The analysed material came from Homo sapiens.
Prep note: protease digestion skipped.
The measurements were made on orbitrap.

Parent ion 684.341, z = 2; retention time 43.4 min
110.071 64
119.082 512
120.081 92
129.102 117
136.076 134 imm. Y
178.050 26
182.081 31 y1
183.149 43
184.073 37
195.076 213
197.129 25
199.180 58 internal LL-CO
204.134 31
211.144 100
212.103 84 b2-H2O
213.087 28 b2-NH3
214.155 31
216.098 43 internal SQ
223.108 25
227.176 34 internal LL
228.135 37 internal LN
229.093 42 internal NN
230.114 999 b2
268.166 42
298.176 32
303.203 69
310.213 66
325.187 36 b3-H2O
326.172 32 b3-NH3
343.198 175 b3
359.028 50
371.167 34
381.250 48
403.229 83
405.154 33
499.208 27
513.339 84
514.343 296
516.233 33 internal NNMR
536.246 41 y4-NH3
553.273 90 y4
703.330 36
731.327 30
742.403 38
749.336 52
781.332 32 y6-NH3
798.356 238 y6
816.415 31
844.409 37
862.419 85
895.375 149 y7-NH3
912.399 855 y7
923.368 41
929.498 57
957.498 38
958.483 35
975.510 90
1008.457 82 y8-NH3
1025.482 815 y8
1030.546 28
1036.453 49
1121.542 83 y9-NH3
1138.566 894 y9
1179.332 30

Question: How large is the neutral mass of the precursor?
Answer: Evaluating 2 × (m/z − 1.00728) gives 1366.667 Da.

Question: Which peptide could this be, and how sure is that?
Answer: TQLLNNMRSQY (confidence 99%)

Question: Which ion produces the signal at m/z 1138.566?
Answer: At m/z 1138.566: y9, corresponding to the last 9 residues (LLNNMRSQY), charge 1+.